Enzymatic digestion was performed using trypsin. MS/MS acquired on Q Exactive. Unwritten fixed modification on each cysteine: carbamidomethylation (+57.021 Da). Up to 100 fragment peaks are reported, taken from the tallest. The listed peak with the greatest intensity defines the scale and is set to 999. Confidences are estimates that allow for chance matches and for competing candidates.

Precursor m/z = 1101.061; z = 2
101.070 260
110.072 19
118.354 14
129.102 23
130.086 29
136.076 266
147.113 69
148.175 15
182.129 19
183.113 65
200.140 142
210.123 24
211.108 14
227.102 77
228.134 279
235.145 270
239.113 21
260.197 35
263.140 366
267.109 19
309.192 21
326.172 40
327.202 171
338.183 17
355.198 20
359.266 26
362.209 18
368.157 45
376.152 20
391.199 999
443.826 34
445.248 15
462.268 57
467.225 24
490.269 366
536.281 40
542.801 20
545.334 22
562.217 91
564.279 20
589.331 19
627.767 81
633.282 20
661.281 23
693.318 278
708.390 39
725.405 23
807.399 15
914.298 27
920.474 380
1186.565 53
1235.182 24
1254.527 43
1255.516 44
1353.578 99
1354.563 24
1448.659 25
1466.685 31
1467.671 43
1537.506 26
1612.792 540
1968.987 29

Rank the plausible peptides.
YVQVVPEVTHEPDYADVIK
ID confidence: very strong
Competing matches: none

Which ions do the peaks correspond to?
101.070 [Q immonium] | 110.072 [H immonium] | 129.102 [y1-18] | 130.086 [y1-17] | 136.076 [Y immonium] | 147.113 [y1] | 200.140 [VQ-28 internal] | 227.102 [PE internal] | 228.134 [VQ internal] | 235.145 [a2] | 239.113 [TH internal] | 260.197 [y2] | 263.140 [b2] | 267.109 [HE internal] | 326.172 [VPE internal] | 327.202 [VQV internal] | 338.183 [VTH internal] | 359.266 [y3] | 368.157 [THE internal] | 376.152 [PDY internal] | 391.199 [b3] | 467.225 [EVTH internal] | 490.269 [b4] | 545.334 [y5] | 562.217 [PDYAD internal] | 564.279 [PEVTH internal] | 589.331 [b5] | 661.281 [PDYADV internal] | 693.318 [PEVTHE internal] | 708.390 [y6] | 920.474 [y8] | 1186.565 [y10] | 1612.792 [y14]

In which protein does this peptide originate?
Thiol peroxidase (FUT82_11250, A0AAE6IV94, Treponema phagedenis), residues 140 to 158 (shared; other genes: 1).

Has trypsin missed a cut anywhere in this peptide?
Zero missed sites.

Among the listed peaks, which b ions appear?
b2, b3, b4 and b5.

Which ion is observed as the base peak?
The peak at m/z 391.199 is the ion b3, which here means the first 3 residues (YVQ), charge 1+.